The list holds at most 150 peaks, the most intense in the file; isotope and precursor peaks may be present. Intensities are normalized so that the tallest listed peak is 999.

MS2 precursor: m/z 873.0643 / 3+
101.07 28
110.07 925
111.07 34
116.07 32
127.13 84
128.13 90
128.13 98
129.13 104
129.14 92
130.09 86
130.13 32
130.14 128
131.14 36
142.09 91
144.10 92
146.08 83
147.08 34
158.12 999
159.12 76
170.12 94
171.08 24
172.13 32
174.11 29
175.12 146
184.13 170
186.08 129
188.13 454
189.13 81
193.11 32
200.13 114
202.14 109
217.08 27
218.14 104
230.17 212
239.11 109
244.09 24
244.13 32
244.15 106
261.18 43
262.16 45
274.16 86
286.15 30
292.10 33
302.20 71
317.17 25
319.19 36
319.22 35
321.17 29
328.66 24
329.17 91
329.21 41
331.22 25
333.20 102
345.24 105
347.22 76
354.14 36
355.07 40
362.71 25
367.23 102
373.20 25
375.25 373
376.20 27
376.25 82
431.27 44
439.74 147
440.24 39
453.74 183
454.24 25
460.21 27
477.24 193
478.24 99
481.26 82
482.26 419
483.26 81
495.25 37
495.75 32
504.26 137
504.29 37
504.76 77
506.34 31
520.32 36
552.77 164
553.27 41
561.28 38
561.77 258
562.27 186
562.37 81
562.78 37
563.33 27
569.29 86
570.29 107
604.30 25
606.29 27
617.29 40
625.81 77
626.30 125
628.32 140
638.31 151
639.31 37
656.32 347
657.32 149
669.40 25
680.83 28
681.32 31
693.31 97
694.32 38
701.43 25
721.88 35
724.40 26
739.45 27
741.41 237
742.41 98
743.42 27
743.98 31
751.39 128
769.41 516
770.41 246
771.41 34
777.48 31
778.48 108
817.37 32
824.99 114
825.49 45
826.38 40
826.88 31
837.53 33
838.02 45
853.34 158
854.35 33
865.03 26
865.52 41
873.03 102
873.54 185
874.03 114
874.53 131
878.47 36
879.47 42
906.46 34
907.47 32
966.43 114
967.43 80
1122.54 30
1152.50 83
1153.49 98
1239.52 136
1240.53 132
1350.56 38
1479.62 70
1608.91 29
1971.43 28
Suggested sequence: (tmt)-HDSSLHTDQQSGELC(cam)SESSQR
Probability: 0.99
Lower-ranked matches: -
Modifications: a TMT 6/10/11-plex tag on the N-terminus and carbamidomethylation on C15
Elemental formula: C100[13C]4H166N33[15N]O43S
Error: +1.4 ppm
Matched intensity: 55%
Protein: A-kinase anchor protein 9 (Akap9, Q70FJ1)
Species: Mus musculus
Precursor neutral mass: 2616.171 Da
Stretches of unproven order: G12-E13, S18-Q20
Fragment ions: imm H = 110.07, b5 = 769.41, b2 = 482.26, b4 = 656.32, b8^2 = 561.77, b5 M+1 = 770.41, a5 = 741.41, tag ion = 230.17, y4 = 477.24, b8^2 M+1 = 562.27, b6^2 = 453.74, b8-H2O^2 = 552.77, y7 = 853.34, b4-H2O = 638.31, b4 M+1 = 657.32, y1 = 175.12, a4 = 628.32, b7^2 = 504.26, y11 = 1239.52, y11 M+1 = 1240.53, b5-H2O = 751.39, reporter = 130.14, y8 = 966.43, int HT = 239.11, reporter = 129.13, b1 = 367.23, y4 M+1 = 478.24, a5 M+1 = 742.41, y10 M+1 = 1153.49, reporter = 128.13, y6 = 693.31, reporter = 129.14, reporter = 128.13, b3 = 569.29, reporter = 127.13, y10 = 1152.50, b2 M+1 = 483.26, y8 M+1 = 967.43, b9^2 = 625.81, b7^2 M+1 = 504.76, b8-H2O^2 M+1 = 553.27, b9-NH3^2 = 617.29, b13^2 = 826.38, y12-NH3 = 1350.56, y6 M+1 = 694.32, b8^2 M+2 = 562.78, b4-H2O M+1 = 639.31, b7-H2O^2 = 495.25, int HTD = 354.14, reporter = 131.14, a6 = 878.47, b5 M+2 = 771.41, imm H M+1 = 111.07, b6 = 906.46, y7 M+1 = 854.35, reporter = 130.13, b7-H2O^2 M+1 = 495.75, b13-H2O^2 = 817.37, b10-NH3^2 = 681.32, b13^2 M+1 = 826.88, b8 = 1122.54, y2-NH3 = 286.15, b10-H2O^2 = 680.83, imm Q = 101.07, b5-H2O^2 = 376.20, int TD = 217.08, a5 M+2 = 743.42, y4-NH3 = 460.21, y5 = 606.29, b6^2 M+1 = 454.24, b4^2 = 328.66, int DQ = 244.09

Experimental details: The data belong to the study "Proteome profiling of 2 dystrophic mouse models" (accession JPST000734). Taxonomy: Mus musculus. Sample details: strain: C57BL/6 background; material: tibialis anterior muscle; health: mixed: healthy and Duchenne muscular dystrophy models; multiplexed genotypes: wild type, mdx, mdx52 (3 mice each); fraction: IEF fraction 59. Protease for the digest: trypsin. Instrument: Q Exactive; fragmentation: HCD.